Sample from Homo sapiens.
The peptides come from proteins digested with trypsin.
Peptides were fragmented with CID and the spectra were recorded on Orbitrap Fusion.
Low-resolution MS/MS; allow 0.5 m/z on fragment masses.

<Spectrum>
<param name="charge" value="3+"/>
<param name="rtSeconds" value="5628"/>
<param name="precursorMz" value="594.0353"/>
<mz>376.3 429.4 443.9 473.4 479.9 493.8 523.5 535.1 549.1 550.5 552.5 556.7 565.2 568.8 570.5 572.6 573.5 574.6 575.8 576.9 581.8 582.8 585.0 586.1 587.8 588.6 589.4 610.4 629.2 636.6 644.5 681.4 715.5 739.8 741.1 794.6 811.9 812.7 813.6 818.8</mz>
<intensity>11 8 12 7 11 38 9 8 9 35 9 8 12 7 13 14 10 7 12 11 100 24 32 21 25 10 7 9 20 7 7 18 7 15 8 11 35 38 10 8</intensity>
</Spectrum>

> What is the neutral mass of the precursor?
Neutral mass: 1779.084 Da; formula: (m/z − 1.00728) × 3.

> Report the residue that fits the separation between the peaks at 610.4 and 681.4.
The gap equals 71.0 and corresponds to alanine (A), which has a residue mass of 71.0.

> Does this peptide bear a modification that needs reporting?
Yes; a TMT 6/10/11-plex tag on the N-terminus, a TMT 6/10/11-plex tag on K1 and a TMT 6/10/11-plex tag on K10.

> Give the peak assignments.
493.8 is b5++; 550.5 is b6++; 681.4 is y4+; 376.3 is y1+; 794.6 is y5+; 610.4 is y3+; 523.5 is y2+; 429.4 is b4++

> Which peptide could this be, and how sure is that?
(+229.16)-K(+229.16)AQAELASFK(+229.16) [very high, 99%]

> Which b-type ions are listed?
b4, b5 and b6.

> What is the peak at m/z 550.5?
m/z 550.5 is b6++: the first 6 residues (KAQAEL), charge 2+.

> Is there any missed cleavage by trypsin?
Yes; the enzyme missed 1, after K1.